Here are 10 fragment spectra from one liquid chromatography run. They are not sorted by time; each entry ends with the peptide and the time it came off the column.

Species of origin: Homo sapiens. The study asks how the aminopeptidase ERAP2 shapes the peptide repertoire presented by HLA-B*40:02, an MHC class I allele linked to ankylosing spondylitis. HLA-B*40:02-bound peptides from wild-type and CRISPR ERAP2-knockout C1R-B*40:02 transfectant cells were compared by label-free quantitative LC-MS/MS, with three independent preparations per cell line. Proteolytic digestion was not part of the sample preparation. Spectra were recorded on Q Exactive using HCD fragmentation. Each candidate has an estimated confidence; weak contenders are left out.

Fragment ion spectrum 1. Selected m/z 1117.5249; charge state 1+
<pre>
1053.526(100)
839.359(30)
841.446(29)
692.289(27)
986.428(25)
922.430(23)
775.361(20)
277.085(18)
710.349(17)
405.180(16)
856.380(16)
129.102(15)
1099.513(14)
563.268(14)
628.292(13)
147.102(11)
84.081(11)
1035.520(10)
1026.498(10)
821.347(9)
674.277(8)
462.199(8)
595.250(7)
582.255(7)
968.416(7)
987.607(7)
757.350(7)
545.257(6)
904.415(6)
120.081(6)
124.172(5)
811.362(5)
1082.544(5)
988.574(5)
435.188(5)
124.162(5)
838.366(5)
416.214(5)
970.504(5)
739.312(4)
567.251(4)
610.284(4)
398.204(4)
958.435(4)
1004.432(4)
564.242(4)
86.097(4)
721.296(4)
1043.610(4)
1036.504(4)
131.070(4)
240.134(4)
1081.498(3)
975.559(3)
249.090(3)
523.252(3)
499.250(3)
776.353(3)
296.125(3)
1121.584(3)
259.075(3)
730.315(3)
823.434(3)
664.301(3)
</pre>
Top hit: M(ox)EKGTEFFL
Confidence: 99%
Could also be: none found
Matched peaks: 1053.526 is precursor-CH4SO, 839.359 is b7, 841.446 is y7, 692.289 is b6, 986.428 is b8, 922.430 is b8-CH4SO, 775.361 is b7-CH4SO, 277.085 is b2, 405.180 is b3, 1099.513 is precursor-H2O, 628.292 is b6-CH4SO, 84.081 is Imm-K-NH3, 821.347 is b7-H2O, 674.277 is b6-H2O, 462.199 is b4, 968.416 is b8-H2O, 120.081 is Imm-F, 811.362 is a7, 435.188 is internal GTEF, 416.214 is internal EKGT, 398.204 is b4-CH4SO, 958.435 is a8, 86.097 is Imm-L/I, 249.090 is a2, 499.250 is b5-CH4SO, 823.434 is y7-H2O, 664.301 is a6
RT (min): 77.1

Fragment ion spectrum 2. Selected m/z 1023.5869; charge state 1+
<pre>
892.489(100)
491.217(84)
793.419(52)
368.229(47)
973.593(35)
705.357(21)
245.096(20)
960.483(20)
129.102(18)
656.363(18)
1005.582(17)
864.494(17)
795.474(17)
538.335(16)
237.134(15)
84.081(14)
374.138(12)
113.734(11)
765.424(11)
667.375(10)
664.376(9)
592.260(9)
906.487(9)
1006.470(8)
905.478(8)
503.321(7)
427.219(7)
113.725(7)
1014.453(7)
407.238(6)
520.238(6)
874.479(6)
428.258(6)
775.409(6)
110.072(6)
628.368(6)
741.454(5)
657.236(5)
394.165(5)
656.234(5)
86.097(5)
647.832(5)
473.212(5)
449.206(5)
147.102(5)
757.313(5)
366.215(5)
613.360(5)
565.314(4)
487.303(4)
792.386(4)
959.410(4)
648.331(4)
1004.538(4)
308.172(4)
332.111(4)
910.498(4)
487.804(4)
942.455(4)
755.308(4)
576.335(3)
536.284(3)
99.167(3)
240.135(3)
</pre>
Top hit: VEKEGIHVL
Confidence: 99%
Could also be: none found
Matched peaks: 892.489 is b8, 793.419 is b7, 368.229 is y3, 656.363 is b6, 1005.582 is precursor-H2O, 864.494 is a8, 795.474 is y7, 538.335 is y5, 84.081 is Imm-K-NH3, 765.424 is a7, 667.375 is y6, 407.238 is internal GIHV, 874.479 is b8-H2O, 775.409 is b7-H2O, 110.072 is Imm-H, 628.368 is a6, 86.097 is Imm-L/I, 308.172 is internal GIH
Likely co-fragmented peptide: KEFDGKSLV (1+, m/z 1022.56): 503.321 is y5, 520.238 is b4, 705.357 is b6, 792.386 is b7, 905.478 is b8
RT (min): 44.5

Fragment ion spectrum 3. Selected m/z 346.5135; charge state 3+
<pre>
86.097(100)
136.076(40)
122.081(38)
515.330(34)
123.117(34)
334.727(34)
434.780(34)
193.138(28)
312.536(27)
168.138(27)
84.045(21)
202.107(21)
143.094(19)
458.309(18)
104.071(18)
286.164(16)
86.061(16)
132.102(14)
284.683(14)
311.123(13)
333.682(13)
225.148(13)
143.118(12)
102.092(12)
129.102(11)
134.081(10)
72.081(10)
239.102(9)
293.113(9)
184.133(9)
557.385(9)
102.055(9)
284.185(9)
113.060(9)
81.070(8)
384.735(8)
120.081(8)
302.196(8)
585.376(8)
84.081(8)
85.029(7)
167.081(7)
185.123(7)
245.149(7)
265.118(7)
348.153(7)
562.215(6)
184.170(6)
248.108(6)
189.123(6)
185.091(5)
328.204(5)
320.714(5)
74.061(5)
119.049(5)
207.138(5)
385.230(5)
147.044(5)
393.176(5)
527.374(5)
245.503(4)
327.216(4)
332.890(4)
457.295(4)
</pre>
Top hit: YETEGIRGL
Confidence: 99%
Could also be: none found
Matched peaks: 86.097 is Imm-L/I, 136.076 is Imm-Y, 515.330 is y5, 84.045 is Imm-E-H2O, 458.309 is y4, 132.102 is y1, 293.113 is b2, 102.055 is Imm-E, 265.118 is a2, 562.215 is b5-H2O, 189.123 is y2, 74.061 is Imm-T, 327.216 is y3-H2O
RT (min): 48.9

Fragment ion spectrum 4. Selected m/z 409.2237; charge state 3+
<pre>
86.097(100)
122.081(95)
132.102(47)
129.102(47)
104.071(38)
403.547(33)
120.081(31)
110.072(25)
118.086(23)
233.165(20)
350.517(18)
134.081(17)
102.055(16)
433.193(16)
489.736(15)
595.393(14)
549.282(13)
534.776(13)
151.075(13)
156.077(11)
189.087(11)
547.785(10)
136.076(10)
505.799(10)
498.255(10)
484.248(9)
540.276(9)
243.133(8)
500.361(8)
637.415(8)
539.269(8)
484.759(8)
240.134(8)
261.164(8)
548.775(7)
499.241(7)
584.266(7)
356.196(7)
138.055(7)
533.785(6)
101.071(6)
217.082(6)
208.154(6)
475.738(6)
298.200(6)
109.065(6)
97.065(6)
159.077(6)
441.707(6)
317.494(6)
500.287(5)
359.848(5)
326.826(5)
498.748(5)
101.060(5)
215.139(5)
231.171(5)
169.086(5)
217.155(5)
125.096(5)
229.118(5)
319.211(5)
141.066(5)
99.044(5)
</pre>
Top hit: KEDSEHRLVL
Confidence: 99%
Could also be: none found
Matched peaks: 86.097 is Imm-L/I, 132.102 is y1, 403.547 is precursor-NH3³⁺, 110.072 is Imm-H, 102.055 is Imm-E, 433.193 is b7-NH3²⁺, 489.736 is b8-NH3²⁺, 549.282 is y9²⁺, 547.785 is b9²⁺, 498.255 is b8²⁺, 540.276 is y9-H2O²⁺, 500.361 is y4, 637.415 is y5, 539.269 is b9-NH3²⁺, 484.759 is y8²⁺, 240.134 is b2-H2O, 441.707 is b7²⁺, 231.171 is y2, 319.211 is y5²⁺
RT (min): 38.7

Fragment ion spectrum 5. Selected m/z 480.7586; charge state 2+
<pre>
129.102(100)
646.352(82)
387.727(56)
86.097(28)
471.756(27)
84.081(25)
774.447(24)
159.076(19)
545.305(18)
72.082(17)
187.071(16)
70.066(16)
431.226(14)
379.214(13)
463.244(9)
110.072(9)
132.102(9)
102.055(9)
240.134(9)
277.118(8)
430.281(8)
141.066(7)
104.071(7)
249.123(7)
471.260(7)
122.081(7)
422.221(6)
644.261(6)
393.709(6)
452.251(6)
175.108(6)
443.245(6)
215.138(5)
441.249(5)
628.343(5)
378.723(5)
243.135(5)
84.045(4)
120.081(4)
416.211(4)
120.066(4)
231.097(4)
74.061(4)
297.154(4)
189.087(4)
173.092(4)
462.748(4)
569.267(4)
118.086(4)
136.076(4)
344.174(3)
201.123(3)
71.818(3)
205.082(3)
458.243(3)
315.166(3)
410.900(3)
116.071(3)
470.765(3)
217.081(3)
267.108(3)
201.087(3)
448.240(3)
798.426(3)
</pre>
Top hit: GEKTDRVGV
Confidence: 99%
Could also be: none found
Matched peaks: 646.352 is y6, 387.727 is y7²⁺, 471.756 is precursor-H2O²⁺, 84.081 is Imm-K-NH3, 774.447 is y7, 159.076 is a2, 545.305 is y5, 72.082 is Imm-V, 187.071 is b2, 379.214 is y7-NH3²⁺, 102.055 is Imm-E, 430.281 is y4, 422.221 is b8²⁺, 393.709 is b7²⁺, 452.251 is y8²⁺, 175.108 is y2, 443.245 is y8-H2O²⁺, 628.343 is y6-H2O, 378.723 is y7-H2O²⁺, 84.045 is Imm-E-H2O, 416.211 is b4, 74.061 is Imm-T, 297.154 is b3-H2O, 189.087 is internal TD-CO, 118.086 is y1, 344.174 is b6²⁺, 315.166 is b3, 217.081 is internal TD
RT (min): 21.3

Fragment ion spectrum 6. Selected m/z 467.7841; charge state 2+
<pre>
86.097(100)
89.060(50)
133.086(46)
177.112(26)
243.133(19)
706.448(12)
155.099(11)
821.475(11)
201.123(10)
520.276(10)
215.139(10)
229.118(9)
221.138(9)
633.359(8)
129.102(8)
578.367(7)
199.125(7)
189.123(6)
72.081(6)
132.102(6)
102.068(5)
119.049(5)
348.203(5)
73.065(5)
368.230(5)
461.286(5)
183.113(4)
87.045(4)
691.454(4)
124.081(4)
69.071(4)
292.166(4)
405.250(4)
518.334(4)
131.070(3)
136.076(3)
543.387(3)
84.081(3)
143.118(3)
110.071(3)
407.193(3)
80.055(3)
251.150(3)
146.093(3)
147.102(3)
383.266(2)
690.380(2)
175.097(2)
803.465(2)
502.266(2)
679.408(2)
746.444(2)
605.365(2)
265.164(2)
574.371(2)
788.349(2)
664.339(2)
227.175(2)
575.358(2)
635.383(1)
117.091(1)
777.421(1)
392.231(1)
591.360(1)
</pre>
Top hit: IDYKILGL
Confidence: 99%
Could also be: none found
Matched peaks: 86.097 is Imm-L/I, 706.448 is y6, 821.475 is y7, 201.123 is a2, 520.276 is b4, 229.118 is b2, 633.359 is b5, 189.123 is y2, 132.102 is y1, 405.250 is internal YKI, 518.334 is internal YKIL, 136.076 is Imm-Y, 543.387 is y5, 84.081 is Imm-K-NH3, 407.193 is internal DYK, 803.465 is b7, 502.266 is b4-H2O, 746.444 is b6, 605.365 is a5
RT (min): 89.0

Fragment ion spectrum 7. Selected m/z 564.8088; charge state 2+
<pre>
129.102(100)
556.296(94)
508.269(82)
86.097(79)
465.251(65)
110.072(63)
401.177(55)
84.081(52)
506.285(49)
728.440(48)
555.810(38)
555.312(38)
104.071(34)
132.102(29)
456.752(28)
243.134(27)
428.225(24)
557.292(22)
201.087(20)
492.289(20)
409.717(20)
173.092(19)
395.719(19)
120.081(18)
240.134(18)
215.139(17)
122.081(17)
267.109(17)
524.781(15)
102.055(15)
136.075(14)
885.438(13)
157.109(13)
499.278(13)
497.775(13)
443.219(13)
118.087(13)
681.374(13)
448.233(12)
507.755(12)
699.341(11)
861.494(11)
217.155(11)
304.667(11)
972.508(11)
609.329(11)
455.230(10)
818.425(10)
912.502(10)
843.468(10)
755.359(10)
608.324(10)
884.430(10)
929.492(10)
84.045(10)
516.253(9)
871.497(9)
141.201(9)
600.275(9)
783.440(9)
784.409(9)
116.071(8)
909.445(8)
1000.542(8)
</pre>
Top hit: REDAARAIAGV
Confidence: 99%
Could also be: none found
Matched peaks: 556.296 is precursor-NH3²⁺, 86.097 is Imm-L/I, 401.177 is b3, 728.440 is y8, 102.055 is Imm-E, 118.087 is y1, 972.508 is y10, 843.468 is y9, 84.045 is Imm-E-H2O
RT (min): 41.3

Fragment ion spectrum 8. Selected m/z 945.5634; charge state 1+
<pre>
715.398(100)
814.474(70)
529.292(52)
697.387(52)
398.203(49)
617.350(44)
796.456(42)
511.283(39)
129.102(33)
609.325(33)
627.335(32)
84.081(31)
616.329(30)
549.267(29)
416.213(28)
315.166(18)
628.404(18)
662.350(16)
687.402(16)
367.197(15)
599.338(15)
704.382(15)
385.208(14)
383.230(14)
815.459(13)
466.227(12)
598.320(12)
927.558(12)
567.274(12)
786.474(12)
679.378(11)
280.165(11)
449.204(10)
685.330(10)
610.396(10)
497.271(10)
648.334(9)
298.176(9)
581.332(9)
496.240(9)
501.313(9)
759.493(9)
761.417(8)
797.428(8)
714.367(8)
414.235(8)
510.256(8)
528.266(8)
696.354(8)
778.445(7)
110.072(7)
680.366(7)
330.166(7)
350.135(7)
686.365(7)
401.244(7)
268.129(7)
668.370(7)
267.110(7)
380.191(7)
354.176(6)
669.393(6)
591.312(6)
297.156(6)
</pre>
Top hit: GEKTISVVL
Confidence: 99%
Could also be: none found
Matched peaks: 715.398 is b7, 814.474 is b8, 697.387 is b7-H2O, 398.203 is b4-H2O, 796.456 is b8-H2O, 511.283 is b5-H2O, 84.081 is Imm-K-NH3, 616.329 is b6, 416.213 is b4, 315.166 is b3, 687.402 is a7, 598.320 is b6-H2O, 927.558 is precursor-H2O, 786.474 is a8, 759.493 is y7
RT (min): 64.5

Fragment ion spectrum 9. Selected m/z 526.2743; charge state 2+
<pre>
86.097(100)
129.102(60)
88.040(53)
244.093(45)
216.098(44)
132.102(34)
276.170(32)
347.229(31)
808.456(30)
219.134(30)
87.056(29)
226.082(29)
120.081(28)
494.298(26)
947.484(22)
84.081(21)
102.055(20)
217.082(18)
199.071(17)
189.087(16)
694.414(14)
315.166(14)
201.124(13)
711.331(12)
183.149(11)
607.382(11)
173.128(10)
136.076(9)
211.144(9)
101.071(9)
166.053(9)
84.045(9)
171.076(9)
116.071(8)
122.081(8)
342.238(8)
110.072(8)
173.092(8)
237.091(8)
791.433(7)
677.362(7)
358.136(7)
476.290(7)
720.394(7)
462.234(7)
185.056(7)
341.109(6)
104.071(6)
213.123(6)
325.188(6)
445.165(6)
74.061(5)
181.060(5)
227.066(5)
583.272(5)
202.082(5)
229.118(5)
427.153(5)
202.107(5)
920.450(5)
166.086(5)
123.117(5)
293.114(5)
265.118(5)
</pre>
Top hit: NENSLFKSL
Confidence: 99%
Could also be: none found
Matched peaks: 86.097 is Imm-L/I, 244.093 is b2, 216.098 is a2, 132.102 is y1, 276.170 is internal FK, 347.229 is y3, 808.456 is y7, 219.134 is y2, 87.056 is a1, 226.082 is b2-H2O, 120.081 is Imm-F, 494.298 is y4, 84.081 is Imm-K-NH3, 102.055 is Imm-E, 694.414 is y6, 315.166 is internal NSL, 201.124 is y2-H2O, 607.382 is y5, 84.045 is Imm-E-H2O, 791.433 is y7-NH3, 358.136 is b3, 476.290 is y4-H2O, 462.234 is internal NSLF, 341.109 is b3-NH3, 445.165 is b4, 227.066 is b2-NH3, 202.082 is internal NS, 427.153 is b4-H2O, 920.450 is b8
RT (min): 73.1

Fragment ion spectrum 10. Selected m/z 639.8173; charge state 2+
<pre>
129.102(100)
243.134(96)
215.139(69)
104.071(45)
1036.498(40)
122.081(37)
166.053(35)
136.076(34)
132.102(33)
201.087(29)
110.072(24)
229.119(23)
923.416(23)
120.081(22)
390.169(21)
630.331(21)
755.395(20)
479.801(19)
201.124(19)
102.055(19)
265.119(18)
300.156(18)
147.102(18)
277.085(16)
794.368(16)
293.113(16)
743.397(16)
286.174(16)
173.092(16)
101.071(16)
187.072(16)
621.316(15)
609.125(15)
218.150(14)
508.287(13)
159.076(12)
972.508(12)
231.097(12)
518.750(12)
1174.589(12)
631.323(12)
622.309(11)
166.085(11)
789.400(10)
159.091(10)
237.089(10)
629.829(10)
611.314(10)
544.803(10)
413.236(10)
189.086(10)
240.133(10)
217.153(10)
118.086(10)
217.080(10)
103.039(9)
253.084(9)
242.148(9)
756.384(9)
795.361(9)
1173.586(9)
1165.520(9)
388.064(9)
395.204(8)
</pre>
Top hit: LELEM(ox)NSDLKA
Confidence: 99%
Could also be: none found
Matched peaks: 243.134 is b2, 215.139 is a2, 1036.498 is y9, 923.416 is y8, 390.169 is internal LEM(ox), 201.124 is y2-NH3, 102.055 is Imm-E, 794.368 is y7, 218.150 is y2, 518.750 is y9²⁺, 1165.520 is y10
RT (min): 54.6